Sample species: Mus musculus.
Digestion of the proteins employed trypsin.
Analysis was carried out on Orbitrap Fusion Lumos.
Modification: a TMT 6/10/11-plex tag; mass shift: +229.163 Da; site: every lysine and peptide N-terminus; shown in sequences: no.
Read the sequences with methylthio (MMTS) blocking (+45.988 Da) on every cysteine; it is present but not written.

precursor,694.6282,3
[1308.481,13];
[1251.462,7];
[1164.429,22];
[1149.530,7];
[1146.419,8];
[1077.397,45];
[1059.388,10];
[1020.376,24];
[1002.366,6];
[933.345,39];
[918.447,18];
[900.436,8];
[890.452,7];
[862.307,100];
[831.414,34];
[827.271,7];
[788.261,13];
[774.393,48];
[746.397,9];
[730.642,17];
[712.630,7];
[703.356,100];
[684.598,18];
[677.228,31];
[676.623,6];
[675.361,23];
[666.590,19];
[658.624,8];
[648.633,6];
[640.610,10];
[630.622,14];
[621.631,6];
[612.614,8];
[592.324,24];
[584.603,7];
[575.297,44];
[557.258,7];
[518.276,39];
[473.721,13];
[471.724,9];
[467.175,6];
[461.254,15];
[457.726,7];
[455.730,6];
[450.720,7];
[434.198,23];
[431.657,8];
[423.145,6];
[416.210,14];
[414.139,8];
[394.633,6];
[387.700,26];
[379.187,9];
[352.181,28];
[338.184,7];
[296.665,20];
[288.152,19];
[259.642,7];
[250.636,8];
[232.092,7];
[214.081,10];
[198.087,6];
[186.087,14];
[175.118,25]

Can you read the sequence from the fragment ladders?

The uncharged mass of the precursor at m/z 694.6282 (3+) is 2080.863 Da.

Starting from water plus a proton (19.018), the y series reads from the C-terminus:
y1 175.118: +156.100 = R
y 434.198: +259.080 = maybe M + Q; order not shown
y 677.228: +243.030 = Y(+79.97)
y 862.307: +185.079 = maybe A + N, or G + Q; order not shown
y 933.345: +71.038 = A
y 1020.376: +87.031 = S
y 1077.397: +57.021 = G
y 1164.429: +87.032 = S
y 1251.462: +87.033 = S
y 1308.481: +57.019 = G
MH+ minus the last y ion: 773.39 = residues not identified by this step

b fragments, read from the N-terminus, starting with one proton (1.007):
b 461.254: +460.247 = residues not identified by this step
b 518.276: +57.022 = G
b 575.297: +57.021 = G
b 703.356: +128.059 = Q
b 774.393: +71.037 = A
b 831.414: +57.021 = G
b 918.447: +87.033 = S
b 1149.530: +231.083 = residues not identified by this step

Partial sequence: (460.247 Da)GGQAGSSGSA(185.079 Da)Y(+79.97)(259.080 Da)R.

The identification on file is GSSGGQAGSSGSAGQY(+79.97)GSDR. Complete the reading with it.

460.247 Da is (+229.16)-GSS, whose residues add up to 460.248.
185.079 Da is GQ, whose residues add up to 185.080.
259.080 Da is GSD, whose residues add up to 259.080.
Its calculated mass is 2080.865 Da, and the precursor gives 2080.863.

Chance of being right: 0.99
What each peak is:
175.12 → y1
434.20 → y4
677.23 → y5
862.31 → y7
431.66 → y7^2
933.35 → y8
467.18 → y8^2
1020.38 → y9
1077.40 → y10
1164.43 → y11
1251.46 → y12
1308.48 → y13
461.25 → b3
518.28 → b4
575.30 → b5
703.36 → b6
774.39 → b7
831.41 → b8
918.45 → b9
1149.53 → b12
788.26 → y6-NH3
394.63 → y6-NH3^2
423.15 → y7-NH3^2
1002.37 → y9-H2O
1059.39 → y10-H2O
1146.42 → y11-H2O
900.44 → b9-H2O
675.36 → a6
746.40 → a7
890.45 → a9
186.09 → internal GQ
214.08 → internal SSG-H2O
232.09 → internal SSG